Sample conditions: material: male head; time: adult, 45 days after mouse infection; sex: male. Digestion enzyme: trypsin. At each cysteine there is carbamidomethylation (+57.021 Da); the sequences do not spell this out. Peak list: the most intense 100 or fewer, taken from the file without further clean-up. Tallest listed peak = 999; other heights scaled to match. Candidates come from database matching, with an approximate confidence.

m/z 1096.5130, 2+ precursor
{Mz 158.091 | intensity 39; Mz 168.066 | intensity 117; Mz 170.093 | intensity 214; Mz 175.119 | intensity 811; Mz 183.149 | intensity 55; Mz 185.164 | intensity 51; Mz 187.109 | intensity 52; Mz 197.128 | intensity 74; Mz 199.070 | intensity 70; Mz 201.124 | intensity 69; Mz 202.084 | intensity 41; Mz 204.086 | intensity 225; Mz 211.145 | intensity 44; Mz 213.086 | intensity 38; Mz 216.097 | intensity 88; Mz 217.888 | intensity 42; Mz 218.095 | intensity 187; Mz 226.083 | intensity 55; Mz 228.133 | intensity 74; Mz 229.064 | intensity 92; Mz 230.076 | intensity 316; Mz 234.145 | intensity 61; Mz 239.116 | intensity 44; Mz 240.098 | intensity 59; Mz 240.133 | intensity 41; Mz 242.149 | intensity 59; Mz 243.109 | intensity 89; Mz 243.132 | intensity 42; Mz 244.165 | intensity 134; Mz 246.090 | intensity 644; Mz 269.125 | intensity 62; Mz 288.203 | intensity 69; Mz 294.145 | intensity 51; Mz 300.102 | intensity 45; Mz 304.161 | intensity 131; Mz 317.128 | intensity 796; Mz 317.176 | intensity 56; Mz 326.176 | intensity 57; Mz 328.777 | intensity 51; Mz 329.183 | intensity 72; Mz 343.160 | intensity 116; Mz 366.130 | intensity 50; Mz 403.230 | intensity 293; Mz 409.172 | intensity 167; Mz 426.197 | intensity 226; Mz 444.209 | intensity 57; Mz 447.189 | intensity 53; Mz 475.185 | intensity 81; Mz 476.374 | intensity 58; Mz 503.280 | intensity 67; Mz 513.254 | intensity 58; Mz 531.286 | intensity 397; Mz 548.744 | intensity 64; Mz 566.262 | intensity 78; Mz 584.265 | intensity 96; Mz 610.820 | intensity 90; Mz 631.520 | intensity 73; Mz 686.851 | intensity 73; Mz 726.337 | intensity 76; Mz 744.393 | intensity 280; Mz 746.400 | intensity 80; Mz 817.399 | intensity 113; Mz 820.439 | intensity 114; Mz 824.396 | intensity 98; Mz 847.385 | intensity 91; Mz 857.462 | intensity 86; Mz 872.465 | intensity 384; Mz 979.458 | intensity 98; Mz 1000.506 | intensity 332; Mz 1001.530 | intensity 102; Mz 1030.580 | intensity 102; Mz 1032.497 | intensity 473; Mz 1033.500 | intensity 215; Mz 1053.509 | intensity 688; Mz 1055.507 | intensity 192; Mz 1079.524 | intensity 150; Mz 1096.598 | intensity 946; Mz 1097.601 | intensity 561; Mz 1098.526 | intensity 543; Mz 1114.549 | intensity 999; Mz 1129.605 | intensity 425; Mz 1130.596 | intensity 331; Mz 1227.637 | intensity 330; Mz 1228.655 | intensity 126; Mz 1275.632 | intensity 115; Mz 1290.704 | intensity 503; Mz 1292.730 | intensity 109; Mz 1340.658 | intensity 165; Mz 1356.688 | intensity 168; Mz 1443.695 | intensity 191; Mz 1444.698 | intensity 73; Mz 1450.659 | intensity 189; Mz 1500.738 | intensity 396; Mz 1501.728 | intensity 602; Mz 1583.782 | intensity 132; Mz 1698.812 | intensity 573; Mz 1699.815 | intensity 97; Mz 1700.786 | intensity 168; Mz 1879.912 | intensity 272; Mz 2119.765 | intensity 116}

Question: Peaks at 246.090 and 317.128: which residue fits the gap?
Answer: Observed 71.038, residue mass 71.037, matched to alanine (A).

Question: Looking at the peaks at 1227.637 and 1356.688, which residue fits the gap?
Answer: The difference is 129.051, which corresponds to glutamate (E), residue mass 129.043.

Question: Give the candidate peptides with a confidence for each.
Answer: NMAIDM[Oxidation]GSEINQQNVQVER, probability 90%

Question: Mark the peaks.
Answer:
175.119 → y1
304.161 → y2
403.230 → y3
531.286 → y4
744.393 → y6
872.465 → y7
1000.506 → y8
1114.549 → y9
1227.637 → y10
1356.688 → y11
1443.695 → y12
1500.738 → y13
824.396 → y14++
246.090 → b2
317.128 → b3
158.091 → y1-NH3
1583.782 → y14-CH4SO
229.064 → b2-NH3
300.102 → b3-NH3
218.095 → a2
444.209 → int SEIN
447.189 → int AIDM[Oxidation]
1444.698 → y12 isotope
1501.728 → y13 isotope

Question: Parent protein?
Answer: Synaptosomal-associated protein (A0A5K4ECB9), residues 177 to 195; number of other genes with the same peptide: 2.

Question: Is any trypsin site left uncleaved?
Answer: Count: 0.